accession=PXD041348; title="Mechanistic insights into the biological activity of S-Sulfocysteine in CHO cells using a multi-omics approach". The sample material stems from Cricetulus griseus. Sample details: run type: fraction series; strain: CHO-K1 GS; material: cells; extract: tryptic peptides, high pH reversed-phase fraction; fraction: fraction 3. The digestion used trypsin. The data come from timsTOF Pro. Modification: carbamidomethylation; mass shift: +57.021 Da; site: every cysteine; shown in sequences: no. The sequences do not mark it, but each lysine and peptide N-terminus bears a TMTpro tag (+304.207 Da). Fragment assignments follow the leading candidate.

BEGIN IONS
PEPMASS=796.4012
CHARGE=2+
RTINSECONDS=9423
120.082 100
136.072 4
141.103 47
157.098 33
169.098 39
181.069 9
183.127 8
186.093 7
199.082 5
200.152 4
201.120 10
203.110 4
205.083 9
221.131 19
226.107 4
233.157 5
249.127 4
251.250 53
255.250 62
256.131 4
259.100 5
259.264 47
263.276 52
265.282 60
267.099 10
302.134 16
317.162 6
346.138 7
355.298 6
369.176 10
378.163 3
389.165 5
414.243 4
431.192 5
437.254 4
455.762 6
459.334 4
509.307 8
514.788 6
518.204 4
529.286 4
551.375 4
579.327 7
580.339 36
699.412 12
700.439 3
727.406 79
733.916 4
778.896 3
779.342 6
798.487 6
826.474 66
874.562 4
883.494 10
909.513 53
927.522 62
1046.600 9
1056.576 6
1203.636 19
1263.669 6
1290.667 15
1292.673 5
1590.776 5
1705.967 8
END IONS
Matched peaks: {"120.08": "imm(F)", "141.10": "internal PA-CO", "169.10": "internal PA", "205.08": "y2", "302.13": "y3", "378.16": "internal TFE", "389.17": "y4", "509.31": "b2", "518.20": "y5", "580.34": "b3", "699.41": "a4", "727.41": "b4", "826.47": "b5", "909.51": "b6-H2O", "927.52": "b6", "1056.58": "b7-H2O", "1203.64": "b8", "1290.67": "b9"}
Candidate: GFAFVTFESPAD
Confidence: almost certain
Close rivals: none
PTMs: only the fixed ones
Formula: C69[13C]7H107N13[15N]2O22
Matched intensity: 51%
Bonds covered: 9 of 11
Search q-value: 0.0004
Neutral mass: 1590.788 Da
Specificity: one end was not made by the enzyme
Stretches of unproven order: G1-F2, A11-D12